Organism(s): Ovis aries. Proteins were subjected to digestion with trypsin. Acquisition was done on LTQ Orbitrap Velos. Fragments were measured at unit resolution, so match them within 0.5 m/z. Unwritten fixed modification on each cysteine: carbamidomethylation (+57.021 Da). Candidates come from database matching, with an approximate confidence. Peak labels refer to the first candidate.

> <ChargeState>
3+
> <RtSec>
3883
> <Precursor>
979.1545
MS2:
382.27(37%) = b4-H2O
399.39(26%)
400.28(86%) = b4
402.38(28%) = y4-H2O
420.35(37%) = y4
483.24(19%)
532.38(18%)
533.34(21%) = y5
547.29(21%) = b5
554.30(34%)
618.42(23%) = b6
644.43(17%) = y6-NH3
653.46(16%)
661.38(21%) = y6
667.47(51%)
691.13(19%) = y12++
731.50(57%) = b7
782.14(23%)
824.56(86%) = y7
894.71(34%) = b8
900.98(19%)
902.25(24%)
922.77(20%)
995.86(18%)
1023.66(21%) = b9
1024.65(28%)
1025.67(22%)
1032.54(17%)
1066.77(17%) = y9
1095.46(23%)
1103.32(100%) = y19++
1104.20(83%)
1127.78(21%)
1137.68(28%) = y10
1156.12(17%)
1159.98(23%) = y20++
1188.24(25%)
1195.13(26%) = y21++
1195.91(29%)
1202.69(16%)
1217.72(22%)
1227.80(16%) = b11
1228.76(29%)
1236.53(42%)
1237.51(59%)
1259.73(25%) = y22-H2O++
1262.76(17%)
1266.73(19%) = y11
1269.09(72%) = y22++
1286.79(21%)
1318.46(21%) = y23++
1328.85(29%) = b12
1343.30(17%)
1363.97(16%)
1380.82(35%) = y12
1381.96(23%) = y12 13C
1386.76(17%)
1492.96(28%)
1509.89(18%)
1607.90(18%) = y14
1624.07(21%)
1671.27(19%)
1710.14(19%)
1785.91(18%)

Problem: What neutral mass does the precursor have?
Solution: 2934.442 Da, i.e. (m/z − 1.00728) × 3.

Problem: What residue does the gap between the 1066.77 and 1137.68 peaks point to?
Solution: The observed gap, 70.91, agrees with the residue mass of alanine (A), 71.04.

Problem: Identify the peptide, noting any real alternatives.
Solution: {"GDKVM[Oxidation]AIYEGFTVQNEANKYQLSVSK": "firm"}

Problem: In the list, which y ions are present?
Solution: y4, y5, y6, y7, y9, y10, y11, y12, y14, y19, y20, y21, y22 and y23.